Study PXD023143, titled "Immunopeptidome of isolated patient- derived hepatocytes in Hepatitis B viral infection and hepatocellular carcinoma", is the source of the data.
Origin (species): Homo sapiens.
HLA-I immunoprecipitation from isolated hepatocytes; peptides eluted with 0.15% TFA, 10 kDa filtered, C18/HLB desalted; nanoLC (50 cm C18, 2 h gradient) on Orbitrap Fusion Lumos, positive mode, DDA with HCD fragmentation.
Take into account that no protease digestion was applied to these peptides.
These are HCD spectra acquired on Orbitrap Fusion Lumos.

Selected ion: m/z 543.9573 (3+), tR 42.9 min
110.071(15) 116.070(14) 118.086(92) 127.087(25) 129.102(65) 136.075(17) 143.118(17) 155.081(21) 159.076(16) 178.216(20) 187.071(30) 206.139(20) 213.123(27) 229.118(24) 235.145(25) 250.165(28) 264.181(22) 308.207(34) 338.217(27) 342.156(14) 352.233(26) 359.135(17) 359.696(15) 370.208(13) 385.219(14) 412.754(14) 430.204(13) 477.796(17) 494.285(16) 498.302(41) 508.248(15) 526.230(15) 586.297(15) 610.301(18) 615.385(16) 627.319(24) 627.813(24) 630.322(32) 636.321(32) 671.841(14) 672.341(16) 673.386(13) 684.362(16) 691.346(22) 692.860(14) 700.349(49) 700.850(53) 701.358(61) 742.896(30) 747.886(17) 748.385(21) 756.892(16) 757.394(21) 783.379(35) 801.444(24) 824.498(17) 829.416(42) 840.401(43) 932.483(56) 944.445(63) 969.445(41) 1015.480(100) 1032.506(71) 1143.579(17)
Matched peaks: 118.09 y1 +V | 615.39 y6 | 801.44 y8 +DA | 159.08 b2 +TG | 430.20 b4 +DR | 630.32 b6 +IS | 701.36 b7 +A | 829.42 b8 +Q | 944.45 b9 +D | 1015.48 b10 +A | 508.25 b10^2 | 1143.58 b11 +K | 636.32 b12^2 +Q | 671.84 b13^2 +A | 700.35 b14^2 +G | 756.89 b15^2 +L | 627.32 b12-H2O^2 | 627.81 b12-NH3^2 | 691.35 b14-H2O^2 | 747.89 b15-H2O^2 | 748.39 b15-NH3^2 | 370.21 int QAGL | 385.22 int DRI | 672.34 b13^2 13C | 700.85 b14^2 13C | 757.39 b15^2 13C
Candidate: TGDRISAQDAKQAGLV
Match probability: 99%
Mods: none
Formula: C67H116N22O25
Precursor error: +1.1 ppm
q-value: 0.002
Source protein: Enoyl-CoA hydratase, mitochondrial (ECHS1, P30084)
Precursor neutral mass: 1628.850 Da